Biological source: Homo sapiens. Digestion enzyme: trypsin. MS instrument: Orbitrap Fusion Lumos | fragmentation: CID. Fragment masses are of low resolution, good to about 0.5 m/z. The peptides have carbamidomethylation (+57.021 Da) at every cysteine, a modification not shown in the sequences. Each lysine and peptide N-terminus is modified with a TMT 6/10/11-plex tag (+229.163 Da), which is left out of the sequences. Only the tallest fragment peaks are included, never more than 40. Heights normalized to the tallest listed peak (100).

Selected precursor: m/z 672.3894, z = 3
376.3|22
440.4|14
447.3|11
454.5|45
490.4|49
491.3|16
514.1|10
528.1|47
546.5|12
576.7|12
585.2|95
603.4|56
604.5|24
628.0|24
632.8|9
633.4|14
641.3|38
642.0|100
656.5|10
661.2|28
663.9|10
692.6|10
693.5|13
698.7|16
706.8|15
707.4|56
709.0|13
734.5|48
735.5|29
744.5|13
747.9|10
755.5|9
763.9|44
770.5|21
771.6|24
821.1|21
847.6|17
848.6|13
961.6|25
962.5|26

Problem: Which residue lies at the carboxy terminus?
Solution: K, lysine.

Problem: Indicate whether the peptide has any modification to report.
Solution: None.

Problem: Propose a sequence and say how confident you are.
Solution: EALINHFNLMINK
Estimated confidence: 0.99
Lower-ranked matches: none found

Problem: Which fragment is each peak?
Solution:
585.2  b8^2
603.4  y3
490.4  y2
734.5  y4
528.1  b7^2
454.5  b6^2
763.9  b11^2
641.3  b9^2
735.5  y4 13C
961.6  y6
604.5  y3 13C
376.3  y1
770.5  b5
847.6  y5
491.3  y2 13C
706.8  b10^2
656.5  b4